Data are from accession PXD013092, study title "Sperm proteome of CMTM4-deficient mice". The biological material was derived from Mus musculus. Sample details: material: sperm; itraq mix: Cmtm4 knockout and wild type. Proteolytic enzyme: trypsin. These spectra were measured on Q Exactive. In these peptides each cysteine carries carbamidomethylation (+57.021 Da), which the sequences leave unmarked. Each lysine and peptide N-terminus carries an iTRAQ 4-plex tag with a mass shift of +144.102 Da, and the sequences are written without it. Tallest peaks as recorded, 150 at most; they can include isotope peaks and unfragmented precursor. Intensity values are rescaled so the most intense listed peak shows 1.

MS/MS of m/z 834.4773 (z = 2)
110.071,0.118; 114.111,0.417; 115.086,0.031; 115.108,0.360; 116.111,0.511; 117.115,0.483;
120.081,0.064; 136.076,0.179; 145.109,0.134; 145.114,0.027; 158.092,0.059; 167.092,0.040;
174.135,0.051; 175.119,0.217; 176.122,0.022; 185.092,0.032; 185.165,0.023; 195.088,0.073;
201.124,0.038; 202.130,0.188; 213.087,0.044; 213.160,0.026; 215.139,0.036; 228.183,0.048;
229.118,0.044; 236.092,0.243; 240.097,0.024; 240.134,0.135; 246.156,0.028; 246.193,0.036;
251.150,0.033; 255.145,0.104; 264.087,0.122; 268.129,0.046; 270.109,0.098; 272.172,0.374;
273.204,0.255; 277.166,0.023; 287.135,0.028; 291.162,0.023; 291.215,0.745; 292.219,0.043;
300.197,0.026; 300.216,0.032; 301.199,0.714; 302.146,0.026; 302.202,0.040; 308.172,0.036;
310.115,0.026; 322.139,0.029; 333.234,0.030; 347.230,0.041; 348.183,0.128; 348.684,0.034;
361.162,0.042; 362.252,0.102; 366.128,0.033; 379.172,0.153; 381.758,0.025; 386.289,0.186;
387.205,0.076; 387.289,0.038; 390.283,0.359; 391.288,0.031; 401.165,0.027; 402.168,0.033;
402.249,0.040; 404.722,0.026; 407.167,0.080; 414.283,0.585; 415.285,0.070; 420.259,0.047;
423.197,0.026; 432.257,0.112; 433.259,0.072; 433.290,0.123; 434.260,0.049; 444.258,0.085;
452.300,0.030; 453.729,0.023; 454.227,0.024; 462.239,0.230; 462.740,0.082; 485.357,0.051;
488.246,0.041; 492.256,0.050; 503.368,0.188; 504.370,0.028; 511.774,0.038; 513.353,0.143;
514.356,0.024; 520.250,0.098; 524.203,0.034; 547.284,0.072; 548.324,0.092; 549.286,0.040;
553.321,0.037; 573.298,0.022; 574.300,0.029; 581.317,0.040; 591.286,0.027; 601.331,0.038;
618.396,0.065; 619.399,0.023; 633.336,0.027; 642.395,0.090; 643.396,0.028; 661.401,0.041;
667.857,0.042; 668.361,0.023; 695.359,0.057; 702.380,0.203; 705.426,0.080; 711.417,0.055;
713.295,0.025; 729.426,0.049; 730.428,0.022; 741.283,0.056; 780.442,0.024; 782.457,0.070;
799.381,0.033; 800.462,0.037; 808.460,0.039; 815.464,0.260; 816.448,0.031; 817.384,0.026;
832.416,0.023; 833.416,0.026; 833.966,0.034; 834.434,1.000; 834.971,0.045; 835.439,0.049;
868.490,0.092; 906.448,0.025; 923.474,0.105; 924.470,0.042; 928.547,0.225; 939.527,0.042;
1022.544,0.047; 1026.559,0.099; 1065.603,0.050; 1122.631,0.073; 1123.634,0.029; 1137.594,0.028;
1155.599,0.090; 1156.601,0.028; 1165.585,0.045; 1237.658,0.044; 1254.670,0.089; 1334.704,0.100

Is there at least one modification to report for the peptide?
Modifications to report: none.

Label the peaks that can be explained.
291.215 (y1 +K), 390.283 (y2 +V), 503.368 (y3 +I), 618.396 (y4 +D), 705.426 (y5 +S), 868.490 (y6 +Y), 939.527 (y7 +A), 1026.559 (y8 +S), 1155.599 (y9 +E), 1254.670 (y10 +V), 202.130 (b1 +G), 301.199 (b2 +V), 414.283 (b3 +I), 513.353 (b4 +V), 642.395 (b5 +E), 729.426 (b6 +S), 800.462 (b7 +A), 1165.585 (b10 +YSD), 485.357 (y3-H2O), 1137.594 (y9-H2O), 711.417 (b6-H2O), 782.457 (b7-H2O), 174.135 (a1), 273.204 (a2), 386.289 (a3), 185.165 (int VI-CO), 201.124 (int VE-CO), 213.160 (int VI), 229.118 (int VE), 322.139 (int SAY), 366.128 (int YSD), 136.076 (imm Y), 145.109 (tag ion), 114.111 (reporter ion), 115.108 (reporter ion), 116.111 (reporter ion), 117.115 (reporter ion), 292.219 (y1 isotope), 302.202 (b2 isotope), 387.289 (a3 isotope), 391.288 (y2 isotope), 415.285 (b3 isotope), 504.370 (y3 isotope), 514.356 (b4 isotope), 619.399 (y4 isotope), 643.396 (b5 isotope), 730.428 (b6 isotope), 1156.601 (y9 isotope)

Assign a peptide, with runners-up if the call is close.
GVIVESAYSDIVK, firm, 99%